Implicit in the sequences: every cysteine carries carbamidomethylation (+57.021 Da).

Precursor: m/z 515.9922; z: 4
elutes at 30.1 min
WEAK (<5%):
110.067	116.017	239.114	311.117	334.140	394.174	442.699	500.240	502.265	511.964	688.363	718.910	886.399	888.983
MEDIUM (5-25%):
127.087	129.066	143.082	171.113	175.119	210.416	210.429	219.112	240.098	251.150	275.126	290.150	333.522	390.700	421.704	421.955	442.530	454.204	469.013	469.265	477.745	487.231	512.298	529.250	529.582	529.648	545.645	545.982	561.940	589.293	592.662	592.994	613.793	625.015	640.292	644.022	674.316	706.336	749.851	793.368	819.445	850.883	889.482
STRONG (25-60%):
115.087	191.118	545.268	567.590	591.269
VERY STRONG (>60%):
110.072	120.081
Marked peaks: y1 +R at 175.119; y6²⁺ at 390.700; y9²⁺ +PPD at 545.268; y10²⁺ +H at 613.793; y12²⁺ +GQ at 706.336; y13²⁺ +S at 749.851; y13³⁺ at 500.240; y14²⁺ +S at 793.368; y14³⁺ at 529.250; y15²⁺ +D at 850.883; y15³⁺ at 567.590; y16²⁺ +A at 886.399; y16³⁺ at 591.269; y17³⁺ +F at 640.292; b2 +AA at 143.082; b3 +F at 290.150; a2 at 115.087; int. AF-CO at 191.118; int. AF at 219.112; int. FAD at 334.140; imm(H) at 110.072; imm(F) at 120.081; y14³⁺ iso1 at 529.582
Suggested sequence: AAFADSSGQHPPDACAFRR [0.99]
Modifications: only the fixed ones; Cleavages seen: 10 of 18; From protein: Homeobox protein Hox-B13 (HOXB13, Q92826); Taxon: Homo sapiens; Neutral mass: 2059.940 Da

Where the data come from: This one is from Homo sapiens. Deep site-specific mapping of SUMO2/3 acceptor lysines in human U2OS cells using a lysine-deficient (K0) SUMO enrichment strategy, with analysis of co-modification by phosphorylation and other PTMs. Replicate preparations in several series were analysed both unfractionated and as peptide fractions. Sample conditions: strain: U2OS; material: cells; method: Q Exactive HF; fraction: F4. Proteolytic enzyme: trypsin. Dissociation method: HCD.